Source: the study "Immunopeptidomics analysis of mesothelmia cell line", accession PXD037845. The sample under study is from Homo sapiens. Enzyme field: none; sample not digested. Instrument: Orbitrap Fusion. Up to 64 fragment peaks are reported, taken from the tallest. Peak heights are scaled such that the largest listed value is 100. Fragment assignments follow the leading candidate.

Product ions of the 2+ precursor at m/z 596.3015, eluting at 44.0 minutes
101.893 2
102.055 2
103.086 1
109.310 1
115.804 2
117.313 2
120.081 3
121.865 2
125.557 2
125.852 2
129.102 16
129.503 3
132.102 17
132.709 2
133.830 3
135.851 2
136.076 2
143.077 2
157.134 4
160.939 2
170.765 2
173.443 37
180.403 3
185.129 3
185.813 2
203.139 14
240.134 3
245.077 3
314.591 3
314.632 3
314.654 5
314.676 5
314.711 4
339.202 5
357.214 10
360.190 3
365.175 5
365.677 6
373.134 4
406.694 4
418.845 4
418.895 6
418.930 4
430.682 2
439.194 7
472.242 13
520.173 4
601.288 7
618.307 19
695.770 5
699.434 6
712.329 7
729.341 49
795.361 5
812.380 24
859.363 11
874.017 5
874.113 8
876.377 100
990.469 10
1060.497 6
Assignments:
* 132.102 = y1
* 203.139 = y2
* 357.214 = b3
* 472.242 = b4
* 601.288 = b5
* 729.341 = b6
* 365.175 = b6++
* 876.377 = b7
* 1060.497 = b9
* 185.129 = y2-H2O
* 240.134 = b2-H2O
* 339.202 = b3-H2O
* 812.380 = b7-CH4SO
* 245.077 = internal DE
* 373.134 = internal DEQ
* 520.173 = internal DEQM(ox)
* 102.055 = imm(E)
Proposed sequence: KEVDEQM(ox)LAI [99%]
PTMs: oxidation on M7
Monoisotopic mass: 1190.5853 Da
Mass error: +2.6 ppm
Backbone bonds with an ion: 7 of 9
Order not fixed by the main ion series: K1-V3